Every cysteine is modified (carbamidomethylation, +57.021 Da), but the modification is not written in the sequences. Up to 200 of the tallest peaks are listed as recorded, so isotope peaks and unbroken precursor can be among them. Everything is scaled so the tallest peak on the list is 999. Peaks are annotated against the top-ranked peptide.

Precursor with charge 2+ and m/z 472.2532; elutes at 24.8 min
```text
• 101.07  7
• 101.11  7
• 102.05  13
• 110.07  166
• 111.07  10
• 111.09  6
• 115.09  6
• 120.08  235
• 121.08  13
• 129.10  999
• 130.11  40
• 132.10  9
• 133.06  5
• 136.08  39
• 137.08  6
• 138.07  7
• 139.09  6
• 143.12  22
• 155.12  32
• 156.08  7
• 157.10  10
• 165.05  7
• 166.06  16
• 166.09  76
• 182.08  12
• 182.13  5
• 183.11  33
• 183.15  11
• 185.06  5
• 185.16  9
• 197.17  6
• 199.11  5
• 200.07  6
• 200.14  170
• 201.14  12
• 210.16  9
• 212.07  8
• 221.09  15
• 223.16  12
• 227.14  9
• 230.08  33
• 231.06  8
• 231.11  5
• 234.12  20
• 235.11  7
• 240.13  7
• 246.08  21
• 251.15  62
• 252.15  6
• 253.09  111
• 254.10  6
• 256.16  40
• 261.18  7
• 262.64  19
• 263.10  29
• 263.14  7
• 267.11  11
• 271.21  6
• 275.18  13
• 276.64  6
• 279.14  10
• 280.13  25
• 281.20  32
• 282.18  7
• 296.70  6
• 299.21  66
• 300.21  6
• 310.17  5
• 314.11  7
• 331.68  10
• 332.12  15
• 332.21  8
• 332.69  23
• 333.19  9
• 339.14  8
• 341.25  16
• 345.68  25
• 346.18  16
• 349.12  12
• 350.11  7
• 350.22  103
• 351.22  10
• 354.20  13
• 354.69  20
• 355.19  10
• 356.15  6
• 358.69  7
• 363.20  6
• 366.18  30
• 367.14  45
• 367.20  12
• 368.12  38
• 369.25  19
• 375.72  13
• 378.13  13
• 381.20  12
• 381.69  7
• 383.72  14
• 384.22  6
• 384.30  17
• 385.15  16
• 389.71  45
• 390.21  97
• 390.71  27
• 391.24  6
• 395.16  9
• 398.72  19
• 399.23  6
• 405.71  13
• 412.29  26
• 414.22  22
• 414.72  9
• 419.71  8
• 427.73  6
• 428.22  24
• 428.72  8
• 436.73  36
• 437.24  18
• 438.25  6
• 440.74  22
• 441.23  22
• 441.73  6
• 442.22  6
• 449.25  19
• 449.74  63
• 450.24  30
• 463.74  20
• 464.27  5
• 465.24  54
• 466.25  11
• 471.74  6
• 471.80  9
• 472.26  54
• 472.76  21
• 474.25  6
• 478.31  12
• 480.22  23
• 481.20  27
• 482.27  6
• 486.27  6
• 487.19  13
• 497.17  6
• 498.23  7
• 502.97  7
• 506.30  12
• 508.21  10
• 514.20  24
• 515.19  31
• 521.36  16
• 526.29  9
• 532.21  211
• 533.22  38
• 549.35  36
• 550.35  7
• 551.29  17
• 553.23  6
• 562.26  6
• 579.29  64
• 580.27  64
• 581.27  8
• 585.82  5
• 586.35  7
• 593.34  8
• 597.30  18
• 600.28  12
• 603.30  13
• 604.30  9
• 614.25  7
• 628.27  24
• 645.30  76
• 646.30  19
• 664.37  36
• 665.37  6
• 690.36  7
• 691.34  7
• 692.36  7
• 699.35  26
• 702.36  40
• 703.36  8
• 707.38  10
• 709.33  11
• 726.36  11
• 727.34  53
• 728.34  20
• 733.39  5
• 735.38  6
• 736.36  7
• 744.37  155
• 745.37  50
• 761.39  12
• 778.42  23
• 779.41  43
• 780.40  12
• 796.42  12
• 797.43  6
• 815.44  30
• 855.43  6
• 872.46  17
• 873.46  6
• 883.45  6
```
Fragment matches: 166.09 is y1, 280.13 is y2, 395.16 is y3, 532.21 is y4, 645.30 is y5, 744.37 is y6, 872.46 is y7, 436.73 is y7 2+, 200.14 is b2, 299.21 is b3, 412.29 is b4, 549.35 is b5, 275.18 is b5 2+, 664.37 is b6, 332.69 is b6 2+, 778.42 is b7, 389.71 is b7 2+, 263.10 is y2-NH3, 378.13 is y3-NH3, 514.20 is y4-H2O, 515.19 is y4-NH3, 628.27 is y5-NH3, 726.36 is y6-H2O, 727.34 is y6-NH3, 855.43 is y7-NH3, 428.22 is y7-NH3 2+, 182.13 is b2-H2O, 183.11 is b2-NH3, 281.20 is b3-H2O, 282.18 is b3-NH3, 761.39 is b7-NH3, 381.20 is b7-NH3 2+, 271.21 is a3, 384.30 is a4, 521.36 is a5, 463.74 is parent-NH3 2+, 341.25 is int(KVI), 350.22 is int(VIH), 366.18 is int(IHD), 367.14 is int(HDN), 465.24 is int(VIHD), 478.31 is int(KVIH), 480.22 is int(IHDN), 101.11 is imm(K), 110.07 is imm(H), 120.08 is imm(F), 111.07 is imm(H) isotope, 121.08 is imm(F) isotope, 201.14 is b2 isotope, 300.21 is b3 isotope, 333.19 is b6 2+ isotope, 351.22 is int(VIH) isotope, 428.72 is y7-NH3 2+ isotope, 437.24 is y7 2+ isotope, 466.25 is int(VIHD) isotope, 533.22 is y4 isotope, 550.35 is b5 isotope, 646.30 is y5 isotope, 728.34 is y6-NH3 isotope, 745.37 is y6 isotope, 873.46 is y7 isotope
Proposed sequence: AKVIHDNF (0.99)
Modifications: none | Chemical formula: C43H66N12O12 | Calculated mass: 942.4923 Da | Error: -0.5 ppm | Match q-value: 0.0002 | Protein match: Glyceraldehyde-3-phosphate dehydrogenase (GAPDH, P04406) | Location: 161-168 | Observed mass: 942.492 Da | Residues the ladder does not order: none

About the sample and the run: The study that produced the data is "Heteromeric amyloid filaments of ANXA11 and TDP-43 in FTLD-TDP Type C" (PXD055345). The sample derives from Homo sapiens. Sarkosyl-insoluble filaments, HFIP disassembly, urea, reduction/alkylation, chymotrypsin digestion, STAGE-tip fractionation (5-60% MeCN), nanoLC C18, Q Exactive Plus, DDA top15. Recorded for this sample: material: prefrontal cortex, sarkosyl-insoluble filament extract; clinical group: FTLD-TDP type C; extract: sarkosyl-insoluble, chymotrypsin digest; fraction: 2. Enzymatic digestion was performed using chymotrypsin. Instrument and fragmentation method: Q Exactive Plus, HCD.